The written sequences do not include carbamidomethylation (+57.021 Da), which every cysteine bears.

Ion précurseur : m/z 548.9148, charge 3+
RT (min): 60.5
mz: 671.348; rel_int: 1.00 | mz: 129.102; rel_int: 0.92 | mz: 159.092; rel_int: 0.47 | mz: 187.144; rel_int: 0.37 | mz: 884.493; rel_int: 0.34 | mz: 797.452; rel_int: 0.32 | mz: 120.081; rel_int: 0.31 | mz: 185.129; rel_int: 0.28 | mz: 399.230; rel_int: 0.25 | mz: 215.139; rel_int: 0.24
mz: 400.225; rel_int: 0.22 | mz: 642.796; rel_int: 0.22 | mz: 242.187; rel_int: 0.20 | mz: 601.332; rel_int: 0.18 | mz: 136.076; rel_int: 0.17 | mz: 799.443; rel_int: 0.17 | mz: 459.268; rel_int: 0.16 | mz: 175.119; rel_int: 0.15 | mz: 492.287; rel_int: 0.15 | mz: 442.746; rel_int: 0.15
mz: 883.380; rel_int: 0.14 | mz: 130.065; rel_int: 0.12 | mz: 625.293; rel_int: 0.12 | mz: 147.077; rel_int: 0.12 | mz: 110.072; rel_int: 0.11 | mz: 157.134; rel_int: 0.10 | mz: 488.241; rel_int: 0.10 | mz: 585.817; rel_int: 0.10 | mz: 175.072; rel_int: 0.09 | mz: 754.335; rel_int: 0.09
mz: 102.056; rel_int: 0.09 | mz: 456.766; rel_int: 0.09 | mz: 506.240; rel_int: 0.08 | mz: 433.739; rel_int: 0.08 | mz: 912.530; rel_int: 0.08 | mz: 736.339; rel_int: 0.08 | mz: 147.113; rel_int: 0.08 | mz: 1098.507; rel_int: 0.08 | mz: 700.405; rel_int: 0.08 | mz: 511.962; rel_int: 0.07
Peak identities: E immonium = 102.056; Y immonium = 136.076; a(2) = 147.077; W immonium = 159.092; b(2) = 175.072; y(1) = 175.119; y(8) 2+ = 506.240; y(5) = 625.293; y(10) 2+ = 642.796; y(6) = 754.335; y(7) = 883.380; y(9) = 1098.507
Hits:
1. SSWWSKEEGETYR | 99%
Modified residues: none | Chemical formula: C73H101N19O25 | Monoisotopic mass: 1643.7216 Da | Bond coverage: 8 of 12 | From protein: von Willebrand factor A domain-containing protein 8 (Vwa8, Q8CC88) | Residues: 1216-1228 | Organism: Mus musculus | Order not fixed by the main ion series: G9-Y12

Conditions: The sample was obtained from Mus musculus. Experimental condition: genotype: wild type; health: healthy. Digestion: trypsin. Fragmentation by HCD; spectra measured on Q Exactive HF-X.